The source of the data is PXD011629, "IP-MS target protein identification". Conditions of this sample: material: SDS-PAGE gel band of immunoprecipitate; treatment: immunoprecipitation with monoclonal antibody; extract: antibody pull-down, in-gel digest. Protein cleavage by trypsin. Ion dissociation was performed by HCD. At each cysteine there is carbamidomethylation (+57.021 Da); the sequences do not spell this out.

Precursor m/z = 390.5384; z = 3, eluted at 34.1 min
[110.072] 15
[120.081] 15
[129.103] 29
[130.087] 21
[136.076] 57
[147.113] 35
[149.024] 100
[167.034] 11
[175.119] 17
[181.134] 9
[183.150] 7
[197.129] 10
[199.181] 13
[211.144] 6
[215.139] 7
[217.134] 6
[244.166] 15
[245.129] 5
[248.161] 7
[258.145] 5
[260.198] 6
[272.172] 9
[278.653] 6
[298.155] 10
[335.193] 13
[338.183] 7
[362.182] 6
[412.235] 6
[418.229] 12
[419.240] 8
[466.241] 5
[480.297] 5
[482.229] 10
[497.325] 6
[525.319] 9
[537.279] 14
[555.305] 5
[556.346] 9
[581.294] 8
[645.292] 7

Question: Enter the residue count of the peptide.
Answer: 9 residues long.

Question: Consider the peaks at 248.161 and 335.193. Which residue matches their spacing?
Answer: The separation is 87.032, consistent with serine (S) at residue mass 87.032.

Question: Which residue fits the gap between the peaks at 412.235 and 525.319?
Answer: Difference 113.084, in line with leucine or isoleucine (L/I) (residue mass 113.084).

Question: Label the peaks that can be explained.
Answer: 129.103 [y1-H2O]; 130.087 [y1-NH3]; 136.076 [immonium Y]; 147.113 [y1]; 248.161 [y2]; 298.155 [b2-NH3]; 335.193 [y3]; 412.235 [b3]; 418.229 [y4-CH4SO]; 482.229 [y4]; 497.325 [a4]; 525.319 [b4]; 581.294 [y5-CH4SO]; 645.292 [y5]

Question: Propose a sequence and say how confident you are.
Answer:
#1 KWPLYM[Oxidation]STK [99%]

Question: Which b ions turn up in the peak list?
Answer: b3 and b4.